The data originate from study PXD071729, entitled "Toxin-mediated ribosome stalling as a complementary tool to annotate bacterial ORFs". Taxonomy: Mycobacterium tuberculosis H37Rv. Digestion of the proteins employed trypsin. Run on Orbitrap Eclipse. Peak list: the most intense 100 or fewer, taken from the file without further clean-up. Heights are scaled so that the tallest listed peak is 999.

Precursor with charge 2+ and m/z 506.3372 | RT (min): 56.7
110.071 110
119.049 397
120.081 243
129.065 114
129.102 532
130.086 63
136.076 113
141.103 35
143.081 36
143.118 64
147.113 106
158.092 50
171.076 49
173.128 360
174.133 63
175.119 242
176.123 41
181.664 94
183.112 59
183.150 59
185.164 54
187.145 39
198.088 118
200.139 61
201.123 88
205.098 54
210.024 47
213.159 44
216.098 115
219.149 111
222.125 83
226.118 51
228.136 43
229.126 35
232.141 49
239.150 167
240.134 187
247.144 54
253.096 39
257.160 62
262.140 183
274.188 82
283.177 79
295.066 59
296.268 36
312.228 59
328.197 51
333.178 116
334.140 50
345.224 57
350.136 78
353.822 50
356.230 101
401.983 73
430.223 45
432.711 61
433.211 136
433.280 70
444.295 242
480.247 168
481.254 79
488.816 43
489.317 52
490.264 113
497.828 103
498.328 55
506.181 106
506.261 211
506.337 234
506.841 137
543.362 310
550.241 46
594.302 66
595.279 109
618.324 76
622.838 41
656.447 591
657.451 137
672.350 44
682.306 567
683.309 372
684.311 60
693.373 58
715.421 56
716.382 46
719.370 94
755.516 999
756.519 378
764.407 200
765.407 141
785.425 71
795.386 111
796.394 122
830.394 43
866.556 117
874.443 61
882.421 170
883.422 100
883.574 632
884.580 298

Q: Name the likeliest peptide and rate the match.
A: KQVLVVIGR [very high, 99%]

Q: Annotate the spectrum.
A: 175.119 y1, 232.141 y2, 345.224 y3, 444.295 y4, 543.362 y5, 656.447 y6, 755.516 y7, 883.574 y8, 257.160 b2, 356.230 b3, 158.092 y1-NH3, 328.197 y3-NH3, 866.556 y8-NH3, 239.150 b2-H2O, 240.134 b2-NH3, 497.828 precursor-NH3++, 506.337 precursor++, 312.228 VLV internal, 176.123 y1 isotope, 498.328 precursor-NH3++ isotope, 506.841 precursor++ isotope, 657.451 y6 isotope, 756.519 y7 isotope, 884.580 y8 isotope
Apparently also in the isolation window: GASLSDFADK (2+, m/z 505.74): 129.065 b2, 147.113 y1, 216.098 b3, 262.140 y2, 333.178 y3, 480.247 y4, 682.306 y6, 795.386 y7, 882.421 y8